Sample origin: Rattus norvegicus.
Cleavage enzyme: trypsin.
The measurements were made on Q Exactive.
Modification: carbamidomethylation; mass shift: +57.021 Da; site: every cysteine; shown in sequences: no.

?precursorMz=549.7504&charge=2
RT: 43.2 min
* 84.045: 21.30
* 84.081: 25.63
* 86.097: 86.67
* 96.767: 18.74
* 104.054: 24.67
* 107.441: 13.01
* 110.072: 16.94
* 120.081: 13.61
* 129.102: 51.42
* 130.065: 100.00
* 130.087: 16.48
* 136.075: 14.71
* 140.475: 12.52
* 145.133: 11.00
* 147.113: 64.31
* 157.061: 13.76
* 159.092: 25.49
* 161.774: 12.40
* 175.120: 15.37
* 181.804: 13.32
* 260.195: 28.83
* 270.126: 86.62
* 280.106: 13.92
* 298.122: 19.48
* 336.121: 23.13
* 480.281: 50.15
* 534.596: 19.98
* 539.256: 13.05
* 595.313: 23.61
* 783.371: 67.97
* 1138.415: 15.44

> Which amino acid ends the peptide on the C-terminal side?
That is lysine (K).

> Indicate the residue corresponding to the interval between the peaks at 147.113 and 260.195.
The gap amounts to 113.082; the matching residue is leucine or isoleucine (L/I) at residue mass 113.084.

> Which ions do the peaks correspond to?
147.11 y1 +K
260.20 y2 +I
480.28 y4 +GY
595.31 y5 +D
783.37 y7 +GM
129.10 y1-H2O
130.09 y1-NH3
298.12 b2-H2O
336.12 internal-DGY
84.05 Imm-E-H2O
84.08 Imm-K-NH3
86.10 Imm-L/I
104.05 Imm-M
136.08 Imm-Y
159.09 Imm-W

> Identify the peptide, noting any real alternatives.
EWGMDGYIK
Assignment confidence: 99%
Alternatives: none in contention

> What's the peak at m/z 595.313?
m/z 595.313 corresponds to y5, i.e. the last 5 residues (DGYIK), charge 1+.

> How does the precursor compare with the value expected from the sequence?
Using the theoretical m/z of 549.7499, one obtains an error of +1.0 ppm.